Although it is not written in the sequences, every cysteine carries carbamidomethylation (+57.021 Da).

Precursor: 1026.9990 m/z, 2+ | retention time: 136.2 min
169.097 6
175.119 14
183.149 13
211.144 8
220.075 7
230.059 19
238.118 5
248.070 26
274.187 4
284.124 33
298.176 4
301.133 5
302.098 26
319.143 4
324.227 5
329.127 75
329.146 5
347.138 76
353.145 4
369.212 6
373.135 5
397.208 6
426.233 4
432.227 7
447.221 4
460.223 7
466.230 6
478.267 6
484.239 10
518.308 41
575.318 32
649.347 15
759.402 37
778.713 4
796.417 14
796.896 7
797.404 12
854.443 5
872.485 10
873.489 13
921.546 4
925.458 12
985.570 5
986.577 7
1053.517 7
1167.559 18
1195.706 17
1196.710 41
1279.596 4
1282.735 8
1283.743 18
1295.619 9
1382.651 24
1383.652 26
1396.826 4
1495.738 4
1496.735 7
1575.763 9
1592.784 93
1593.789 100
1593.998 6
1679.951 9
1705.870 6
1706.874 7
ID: CSVLPLSQNQEFMPFVR with an M+1 precursor
Probability: 0.90
Cleavages seen: 14 of 16 | Taxon: Sparus aurata | Stretches of unproven order: C1-S2, P14-F15
Fragment matches: 175.119 y1; 183.149 LP-CO internal; 211.144 LP internal; 220.075 a2; 230.059 b2-H2O; 248.070 b2; 274.187 y2; 298.176 PLS internal; 319.143 a3; 324.227 LPL internal; 329.127 b3-H2O; 347.138 b3; 426.233 PLSQ internal; 432.227 a4; 460.223 b4; 518.308 y4; 649.347 y5; 796.417 y6; 796.896 y13++; 797.404 y13++ isotope; 925.458 y7; 1053.517 y8; 1167.559 y9; 1295.619 y10; 1382.651 y11; 1383.652 y11 isotope; 1495.738 y12; 1496.735 y12 isotope; 1575.763 y13-NH3; 1592.784 y13; 1593.789 y13 isotope; 1705.870 y14; 1706.874 y14 isotope

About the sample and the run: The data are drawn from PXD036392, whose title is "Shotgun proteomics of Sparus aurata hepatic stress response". Species sampled: Sparus aurata. Digestion enzyme: trypsin. Mass spectrometer used: Q Exactive.